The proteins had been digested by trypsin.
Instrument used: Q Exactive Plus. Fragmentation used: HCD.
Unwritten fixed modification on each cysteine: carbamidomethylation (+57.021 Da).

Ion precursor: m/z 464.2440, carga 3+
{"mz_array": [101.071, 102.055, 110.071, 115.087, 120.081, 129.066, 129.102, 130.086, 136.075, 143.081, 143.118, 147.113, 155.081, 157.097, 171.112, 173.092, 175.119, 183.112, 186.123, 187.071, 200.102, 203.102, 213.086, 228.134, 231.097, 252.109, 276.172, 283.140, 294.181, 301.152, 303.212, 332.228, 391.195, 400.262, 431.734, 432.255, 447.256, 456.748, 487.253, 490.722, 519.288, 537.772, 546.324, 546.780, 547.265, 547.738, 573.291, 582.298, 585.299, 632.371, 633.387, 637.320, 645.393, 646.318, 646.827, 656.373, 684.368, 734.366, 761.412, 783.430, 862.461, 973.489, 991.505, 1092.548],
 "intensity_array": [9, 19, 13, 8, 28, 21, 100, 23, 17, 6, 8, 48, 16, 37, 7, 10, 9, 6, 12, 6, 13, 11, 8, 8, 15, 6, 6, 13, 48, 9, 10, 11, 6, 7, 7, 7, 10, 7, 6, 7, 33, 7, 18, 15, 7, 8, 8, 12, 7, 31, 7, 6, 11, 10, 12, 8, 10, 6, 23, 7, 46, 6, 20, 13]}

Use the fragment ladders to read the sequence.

Precursor m/z 464.2440 at 3+ works out to 1389.710 Da neutral mass.

y ladder, starting at 19.018 for water plus a proton, read from the C-terminus:
y1 147.113: +128.095 = K
y2 303.212: +156.099 = R
y3 432.255: +129.043 = E
y4 519.288: +87.033 = S
y5 632.371: +113.083 = L/I
y6 761.412: +129.041 = E
y7 862.461: +101.049 = T
y8 991.505: +129.044 = E
y9 1092.548: +101.043 = T
Delta mass, final y ion to intact peptide (MH+): 298.17 = a stretch that the mass alone does not identify

Reading from the N-terminal end, the b series starts at a proton (1.007):
b? 157.097: +156.090 = a gap that could be R, or G + V
b? 228.134: +71.037 = A

From b 228.134, y 1092.548 and the neutral mass: 71.04 = A

Partial sequence: <156.090>AATETELSERK. I and L are not distinguished.

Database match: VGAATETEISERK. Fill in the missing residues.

VG accounts for the 156.090 gap (calc. 156.090).
Calculated mass 1389.710 Da; observed 1389.710 Da.

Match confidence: 99%
Peaks accounted for: 147.113 y1, 303.212 y2, 432.255 y3, 519.288 y4, 632.371 y5, 761.412 y6, 862.461 y7, 431.734 y7^2+, 991.505 y8, 1092.548 y9, 546.780 y9^2+, 582.298 y10^2+, 157.097 b2, 228.134 b3, 130.086 y1-NH3, 973.489 y8-H2O, 487.253 y8-H2O^2+, 537.772 y9-H2O^2+, 573.291 y10-H2O^2+, 637.320 y12-H2O^2+, 129.102 a2, 101.071 GA-CO internal, 115.087 AA-CO internal, 129.066 GA internal, 143.081 AA internal, 155.081 AT-H2O internal, 173.092 AT internal, 200.102 GAA internal, 203.102 TE-CO internal, 213.086 TE-H2O internal, 231.097 TE internal, 301.152 GAAT internal, 102.055 immonium E